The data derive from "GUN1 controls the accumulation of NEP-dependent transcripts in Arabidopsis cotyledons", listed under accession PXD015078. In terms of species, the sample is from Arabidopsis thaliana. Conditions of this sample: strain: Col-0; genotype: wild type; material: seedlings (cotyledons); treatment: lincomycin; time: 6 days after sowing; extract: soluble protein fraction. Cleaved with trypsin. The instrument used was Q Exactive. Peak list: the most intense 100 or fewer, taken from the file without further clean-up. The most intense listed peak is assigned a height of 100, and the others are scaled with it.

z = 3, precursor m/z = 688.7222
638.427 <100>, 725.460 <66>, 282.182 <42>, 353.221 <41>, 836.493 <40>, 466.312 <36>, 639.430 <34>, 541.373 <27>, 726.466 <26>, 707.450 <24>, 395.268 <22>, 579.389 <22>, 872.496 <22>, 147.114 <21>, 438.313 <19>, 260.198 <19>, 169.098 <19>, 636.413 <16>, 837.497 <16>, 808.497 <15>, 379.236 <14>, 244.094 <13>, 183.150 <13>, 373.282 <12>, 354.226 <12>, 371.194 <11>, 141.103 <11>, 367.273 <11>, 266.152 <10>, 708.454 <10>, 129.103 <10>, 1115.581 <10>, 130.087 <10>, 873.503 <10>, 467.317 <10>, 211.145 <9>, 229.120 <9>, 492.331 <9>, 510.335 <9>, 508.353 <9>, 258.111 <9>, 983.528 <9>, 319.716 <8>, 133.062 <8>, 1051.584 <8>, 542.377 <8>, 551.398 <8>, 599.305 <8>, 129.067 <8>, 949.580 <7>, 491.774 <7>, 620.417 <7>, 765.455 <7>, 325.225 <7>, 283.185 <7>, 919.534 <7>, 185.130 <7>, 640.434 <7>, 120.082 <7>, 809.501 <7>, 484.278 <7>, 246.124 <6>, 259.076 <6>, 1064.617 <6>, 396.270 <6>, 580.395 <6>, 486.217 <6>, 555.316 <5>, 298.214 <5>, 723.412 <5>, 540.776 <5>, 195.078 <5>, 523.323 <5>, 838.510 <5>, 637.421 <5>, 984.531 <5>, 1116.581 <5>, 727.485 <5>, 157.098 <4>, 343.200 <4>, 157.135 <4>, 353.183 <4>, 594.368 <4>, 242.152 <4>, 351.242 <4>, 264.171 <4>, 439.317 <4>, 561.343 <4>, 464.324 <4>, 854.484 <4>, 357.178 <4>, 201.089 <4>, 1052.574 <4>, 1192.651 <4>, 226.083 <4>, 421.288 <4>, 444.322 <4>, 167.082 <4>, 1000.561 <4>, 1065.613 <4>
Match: APIAILGAEIDQM[+15.9949]SPPALLK
How sure: 99%
Formula: C93H158N22O28S; Theoretical neutral mass: 2063.1337 Da; Error: +5.4 ppm; Share of listed intensity explained: 79%; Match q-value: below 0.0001; Stretches of unproven order: A1-P2
Peak labels:
* 129.07 = int(GA)
* 129.10 = y1-H2O
* 130.09 = y1-NH3
* 141.10 = a2
* 147.11 = y1
* 157.14 = int(IA-CO)
* 169.10 = b2
* 183.15 = int(PI-CO)
* 185.13 = int(IA)
* 201.09 = int(AE)
* 211.15 = int(PI)
* 229.12 = int(ID)
* 242.15 = int(LGA)
* 244.09 = int(DQ)
* 258.11 = int(GAE)
* 260.20 = y2
* 264.17 = b3-H2O
* 266.15 = int(PPA)
* 282.18 = b3
* 283.19 = b3+i
* 298.21 = int(IAI)
* 319.72 = y6^2
* 325.23 = a4
* 353.18 = int(SPPA)
* 353.22 = b4
* 354.23 = b4+i
* 357.18 = int(IDQ)
* 371.19 = int(LGAE)
* 373.28 = y3
* 379.24 = int(PPAL)
* 395.27 = int(PIAI)
* 396.27 = int(PIAI)+i
* 444.32 = y4
* 491.77 = y9-H2O^2
* 508.35 = int(PIAIL)
* 541.37 = y5
* 542.38 = y5+i
* 551.40 = a6
* 579.39 = b6
* 580.40 = b6+i
* 636.41 = b7
* 637.42 = b7+i
* 638.43 = y6
* 639.43 = y6+i
* 640.43 = y6+2i
* 707.45 = b8
* 708.45 = b8+i
* 725.46 = y7
* 726.47 = y7+i
* 808.50 = a9
* 809.50 = a9+i
* 836.49 = b9
* 837.50 = b9+i
* 854.48 = y8-H2O
* 872.50 = y8
* 873.50 = y8+i
* 949.58 = b10
* 983.53 = y9-NH3
* 984.53 = y9-NH3+i
* 1000.56 = y9
* 1051.58 = y10-CH4SO
* 1064.62 = b11
* 1065.61 = b11+i
* 1115.58 = y10
* 1116.58 = y10+i
* 1192.65 = b12